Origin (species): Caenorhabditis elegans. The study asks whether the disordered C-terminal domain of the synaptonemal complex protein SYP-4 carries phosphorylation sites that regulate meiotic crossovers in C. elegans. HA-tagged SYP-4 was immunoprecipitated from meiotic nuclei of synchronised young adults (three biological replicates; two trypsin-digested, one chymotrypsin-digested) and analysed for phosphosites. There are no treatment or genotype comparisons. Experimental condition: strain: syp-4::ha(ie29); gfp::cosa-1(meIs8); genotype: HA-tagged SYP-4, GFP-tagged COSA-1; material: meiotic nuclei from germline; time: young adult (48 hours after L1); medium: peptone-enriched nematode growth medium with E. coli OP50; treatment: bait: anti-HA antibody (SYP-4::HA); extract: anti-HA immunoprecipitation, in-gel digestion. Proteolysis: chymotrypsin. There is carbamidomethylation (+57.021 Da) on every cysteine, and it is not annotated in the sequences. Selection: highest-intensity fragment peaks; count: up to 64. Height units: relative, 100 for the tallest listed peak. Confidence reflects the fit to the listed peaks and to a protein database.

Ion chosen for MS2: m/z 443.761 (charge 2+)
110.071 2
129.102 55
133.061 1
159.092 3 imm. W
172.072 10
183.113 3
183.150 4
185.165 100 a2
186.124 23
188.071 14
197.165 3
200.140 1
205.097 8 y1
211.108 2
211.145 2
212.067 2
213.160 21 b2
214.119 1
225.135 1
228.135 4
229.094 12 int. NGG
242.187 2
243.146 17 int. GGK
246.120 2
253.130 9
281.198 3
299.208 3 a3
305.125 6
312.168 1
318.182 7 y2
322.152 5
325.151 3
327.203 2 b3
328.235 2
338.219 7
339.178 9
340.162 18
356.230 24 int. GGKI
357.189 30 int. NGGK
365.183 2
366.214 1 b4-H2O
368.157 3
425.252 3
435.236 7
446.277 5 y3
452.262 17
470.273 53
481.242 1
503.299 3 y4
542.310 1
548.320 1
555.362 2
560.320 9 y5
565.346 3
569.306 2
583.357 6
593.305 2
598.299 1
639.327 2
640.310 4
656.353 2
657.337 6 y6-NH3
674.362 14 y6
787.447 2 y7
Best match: VLNGGKIW - 99%
Elemental formula: C42H67N11O10; Calculated monoisotopic mass: 885.5072 Da; Precursor neutral mass: 885.507 Da; Order not shown by the fragments: none